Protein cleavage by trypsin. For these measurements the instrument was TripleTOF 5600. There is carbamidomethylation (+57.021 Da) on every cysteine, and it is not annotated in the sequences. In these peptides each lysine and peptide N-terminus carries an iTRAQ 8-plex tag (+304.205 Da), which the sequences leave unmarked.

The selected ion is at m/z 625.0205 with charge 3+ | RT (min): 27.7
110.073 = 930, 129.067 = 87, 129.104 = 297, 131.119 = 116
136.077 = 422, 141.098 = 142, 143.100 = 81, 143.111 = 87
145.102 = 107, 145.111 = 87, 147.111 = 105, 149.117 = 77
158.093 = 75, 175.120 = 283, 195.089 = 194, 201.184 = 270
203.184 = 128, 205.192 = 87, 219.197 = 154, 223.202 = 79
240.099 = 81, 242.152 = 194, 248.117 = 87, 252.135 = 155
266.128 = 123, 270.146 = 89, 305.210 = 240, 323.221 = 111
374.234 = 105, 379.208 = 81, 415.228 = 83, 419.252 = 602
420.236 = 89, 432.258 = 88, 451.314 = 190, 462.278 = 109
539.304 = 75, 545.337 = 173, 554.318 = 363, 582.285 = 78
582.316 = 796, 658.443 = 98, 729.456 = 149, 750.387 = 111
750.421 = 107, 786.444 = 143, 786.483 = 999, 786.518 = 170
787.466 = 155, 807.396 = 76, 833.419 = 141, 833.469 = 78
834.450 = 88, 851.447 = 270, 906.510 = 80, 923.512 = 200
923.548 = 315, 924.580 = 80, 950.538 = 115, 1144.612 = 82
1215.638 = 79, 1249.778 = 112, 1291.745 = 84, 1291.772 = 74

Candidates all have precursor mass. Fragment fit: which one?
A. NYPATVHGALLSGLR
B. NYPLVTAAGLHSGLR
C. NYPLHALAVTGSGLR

The answer is A.

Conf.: 99%
Ions assigned: imm(H) = 110.073; GA internal = 129.067; imm(Y) = 136.077; y1-17 = 158.093; y1 = 175.120; HG internal = 195.089; GAL internal = 242.152; PAT-18 internal = 252.135; PAT internal = 270.146; whole tag = 305.210; HGAL internal = 379.208; y4-17 = 415.228; b1 = 419.252; y4 = 432.258; y9^2+ = 462.278; y5 = 545.337; a2 = 554.318; b2 = 582.316; y7 = 729.456; b4 = 750.421; y8 = 786.483; b5 = 851.447; y9-17 = 906.510; y9 = 923.548; b6 = 950.538; b8 = 1144.612; b9 = 1215.638; y13 = 1291.745